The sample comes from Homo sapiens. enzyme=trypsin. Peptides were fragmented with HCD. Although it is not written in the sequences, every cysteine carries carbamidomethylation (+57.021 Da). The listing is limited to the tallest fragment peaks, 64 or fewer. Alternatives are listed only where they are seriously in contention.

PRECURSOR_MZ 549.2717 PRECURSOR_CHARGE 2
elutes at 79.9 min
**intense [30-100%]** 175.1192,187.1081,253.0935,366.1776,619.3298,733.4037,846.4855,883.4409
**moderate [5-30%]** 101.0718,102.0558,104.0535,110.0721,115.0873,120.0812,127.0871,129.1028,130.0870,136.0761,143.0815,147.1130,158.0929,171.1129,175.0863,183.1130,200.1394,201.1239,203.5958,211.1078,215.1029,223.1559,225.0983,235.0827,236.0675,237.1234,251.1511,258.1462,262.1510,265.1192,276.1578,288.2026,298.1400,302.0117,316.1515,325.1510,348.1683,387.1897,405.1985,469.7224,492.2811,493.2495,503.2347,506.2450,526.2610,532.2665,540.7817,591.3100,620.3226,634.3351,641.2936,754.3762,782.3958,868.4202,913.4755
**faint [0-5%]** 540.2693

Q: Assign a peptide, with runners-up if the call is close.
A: DVTYLTEEK
How sure: high, 99%

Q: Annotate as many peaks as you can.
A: 147.1130: y1, 276.1578: y2, 405.1985: y3, 506.2450: y4, 619.3298: y5, 782.3958: y6, 883.4409: y7, 215.1029: b2, 316.1515: b3, 129.1028: y1-H2O, 130.0870: y1-NH3, 258.1462: y2-H2O, 387.1897: y3-H2O, 298.1400: b3-H2O, 187.1081: a2, 540.2693: prec-H2O²⁺, 102.0558: immonium E, 136.0761: immonium Y

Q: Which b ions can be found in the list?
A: b2 and b3.

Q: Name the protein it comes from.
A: Ubiquitin-protein ligase E3A (UBE3A, Q05086), residues 124 to 132.